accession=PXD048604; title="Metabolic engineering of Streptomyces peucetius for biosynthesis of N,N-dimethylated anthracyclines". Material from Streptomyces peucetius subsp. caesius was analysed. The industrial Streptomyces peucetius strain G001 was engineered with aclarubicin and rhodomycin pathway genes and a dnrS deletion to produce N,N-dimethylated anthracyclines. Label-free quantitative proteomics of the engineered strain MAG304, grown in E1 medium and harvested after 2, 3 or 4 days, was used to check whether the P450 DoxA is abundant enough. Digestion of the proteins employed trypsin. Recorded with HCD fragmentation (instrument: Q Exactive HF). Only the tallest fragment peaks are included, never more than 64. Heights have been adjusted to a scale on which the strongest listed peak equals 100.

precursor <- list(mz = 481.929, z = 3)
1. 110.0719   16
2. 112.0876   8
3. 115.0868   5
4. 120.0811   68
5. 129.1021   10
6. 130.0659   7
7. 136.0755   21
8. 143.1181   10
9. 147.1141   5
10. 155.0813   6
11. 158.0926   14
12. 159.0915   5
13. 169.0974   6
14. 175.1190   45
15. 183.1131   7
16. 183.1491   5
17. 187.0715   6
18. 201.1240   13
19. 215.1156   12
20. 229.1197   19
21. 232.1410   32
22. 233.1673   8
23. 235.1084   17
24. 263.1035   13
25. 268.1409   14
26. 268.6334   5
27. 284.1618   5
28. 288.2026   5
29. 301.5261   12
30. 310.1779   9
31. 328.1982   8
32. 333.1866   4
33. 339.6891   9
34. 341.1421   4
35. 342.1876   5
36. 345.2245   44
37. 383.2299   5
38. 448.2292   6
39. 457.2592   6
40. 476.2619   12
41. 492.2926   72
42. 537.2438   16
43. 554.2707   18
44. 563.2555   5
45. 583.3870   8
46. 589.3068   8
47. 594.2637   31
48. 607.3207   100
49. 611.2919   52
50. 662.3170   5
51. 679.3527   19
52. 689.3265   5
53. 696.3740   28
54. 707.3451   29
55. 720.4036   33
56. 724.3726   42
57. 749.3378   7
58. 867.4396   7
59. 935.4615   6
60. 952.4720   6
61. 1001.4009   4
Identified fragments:
| m/z | ion |
|---|---|
| 175.1190 | y1 +R |
| 232.1410 | y2 +G |
| 345.2245 | y3 +L |
| 492.2926 | y4 +F |
| 607.3207 | y5 +D |
| 720.4036 | y6 +L |
| 342.1876 | b2 +[+57.0215]-QR |
| 554.2707 | b4 +PD |
| 611.2919 | b5 +G |
| 724.3726 | b6 +L |
| 215.1156 | y2-NH3 |
| 328.1982 | y3-NH3 |
| 589.3068 | y5-H2O |
| 537.2438 | b4-NH3 |
| 268.6334 | b4-H2O^2 |
| 594.2637 | b5-NH3 |
| 707.3451 | b6-NH3 |
| 935.4615 | b8-NH3 |
| 158.0926 | a1 |
| 696.3740 | a6 |
| 201.1240 | int LD-CO |
| 229.1197 | int LD |
| 235.1084 | int DF-CO |
| 263.1035 | int DF |
| 112.0876 | immonium R-NH3 |
| 120.0811 | immonium F |
Best candidate: [+57.0215]-QRPDGLLDFLGR (confidence 65%)